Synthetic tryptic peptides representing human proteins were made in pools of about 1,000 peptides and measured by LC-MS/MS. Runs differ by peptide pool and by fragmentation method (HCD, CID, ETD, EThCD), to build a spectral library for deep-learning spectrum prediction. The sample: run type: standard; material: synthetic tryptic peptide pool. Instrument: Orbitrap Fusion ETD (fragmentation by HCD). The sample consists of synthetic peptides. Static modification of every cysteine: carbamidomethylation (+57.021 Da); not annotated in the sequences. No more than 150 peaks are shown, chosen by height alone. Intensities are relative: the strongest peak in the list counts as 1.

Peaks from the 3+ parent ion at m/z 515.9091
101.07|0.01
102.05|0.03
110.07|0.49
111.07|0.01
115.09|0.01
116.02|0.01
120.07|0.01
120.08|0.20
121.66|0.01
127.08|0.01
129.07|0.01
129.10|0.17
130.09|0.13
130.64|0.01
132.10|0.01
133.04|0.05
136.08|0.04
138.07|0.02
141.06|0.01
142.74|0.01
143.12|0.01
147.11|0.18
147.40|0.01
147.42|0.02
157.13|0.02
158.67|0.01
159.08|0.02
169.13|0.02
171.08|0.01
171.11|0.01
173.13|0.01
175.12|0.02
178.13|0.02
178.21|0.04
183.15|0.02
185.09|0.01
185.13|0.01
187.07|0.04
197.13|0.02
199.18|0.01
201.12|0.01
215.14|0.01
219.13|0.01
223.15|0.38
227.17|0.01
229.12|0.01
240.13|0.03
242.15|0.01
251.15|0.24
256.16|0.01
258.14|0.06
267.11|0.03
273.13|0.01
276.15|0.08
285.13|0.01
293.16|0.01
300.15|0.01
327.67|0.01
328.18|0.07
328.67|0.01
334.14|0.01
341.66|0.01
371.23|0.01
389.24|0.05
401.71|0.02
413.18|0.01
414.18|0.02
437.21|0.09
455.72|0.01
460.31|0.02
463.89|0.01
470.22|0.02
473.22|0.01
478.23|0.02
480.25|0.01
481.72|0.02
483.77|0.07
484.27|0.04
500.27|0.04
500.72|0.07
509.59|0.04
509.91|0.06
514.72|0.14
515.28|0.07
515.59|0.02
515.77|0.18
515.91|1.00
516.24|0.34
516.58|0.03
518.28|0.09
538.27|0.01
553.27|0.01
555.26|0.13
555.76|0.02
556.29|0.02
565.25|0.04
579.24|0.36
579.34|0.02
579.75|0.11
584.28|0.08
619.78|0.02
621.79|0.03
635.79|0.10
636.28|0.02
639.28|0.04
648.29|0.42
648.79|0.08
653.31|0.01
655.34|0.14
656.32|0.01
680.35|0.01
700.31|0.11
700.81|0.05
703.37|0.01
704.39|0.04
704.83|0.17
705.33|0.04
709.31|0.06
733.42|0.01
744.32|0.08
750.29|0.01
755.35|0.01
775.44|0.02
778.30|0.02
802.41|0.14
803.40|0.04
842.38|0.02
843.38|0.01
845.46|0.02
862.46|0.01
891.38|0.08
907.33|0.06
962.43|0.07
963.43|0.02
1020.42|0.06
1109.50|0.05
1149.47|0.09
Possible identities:
- HIGEFCFHEIEK 99%
Modified residues: only the fixed ones
Molecular formula: C70H100N18O20S
Precursor error: -1.8 ppm
Intensity explained: 77%
Bonds covered: 11 of 11
Fragment annotation:
- Imm-E, 102.05
- Imm-H, 110.07
- Imm-H isotope, 111.07
- Imm-F, 120.08
- y_1-H2O, 129.10
- y_1-NH3, 130.09
- Imm-C(cam), 133.04
- internal-IG-CO, 143.12
- y_1, 147.11
- internal-GE-CO, 159.08
- internal-IG, 171.11
- internal-GE, 187.07
- a_2, 223.15
- b_2, 251.15
- y_2-H2O, 258.14
- internal-HE, 267.11
- y_2, 276.15
- internal-FH, 285.13
- internal-IGE, 300.15
- y_5++, 328.18
- internal-GEF, 334.14
- y_3-H2O, 371.23
- y_3, 389.24
- y_6++, 401.71
- internal-FHE, 414.18
- b_4, 437.21
- y_11+++, 470.22
- y_7-NH3++, 473.22
- y_7++, 481.72
- y_4-H2O, 500.27
- prec-H2O+++, 509.91
- prec+++, 515.91
- prec+++ isotope, 516.24
- prec+++ 2nd isotope, 516.58
- y_4, 518.28
- y_8++, 555.26
- y_8++ isotope, 555.76
- a_5, 556.29
- b_9++, 579.24
- b_9++ isotope, 579.75
- b_5, 584.28
- y_9++, 619.78
- b_10++, 635.79
- b_10++ isotope, 636.28
- y_10-H2O++, 639.28
- y_10++, 648.29
- y_10++ isotope, 648.79
- y_5, 655.34
- b_11++, 700.31
- b_11++ isotope, 700.81
- y_11++, 704.83
- y_11++ isotope, 705.33
- b_6, 744.32
- y_6, 802.41
- y_6 isotope, 803.40
- b_7, 891.38
- y_7, 962.43
- y_7 isotope, 963.43
- y_8, 1109.50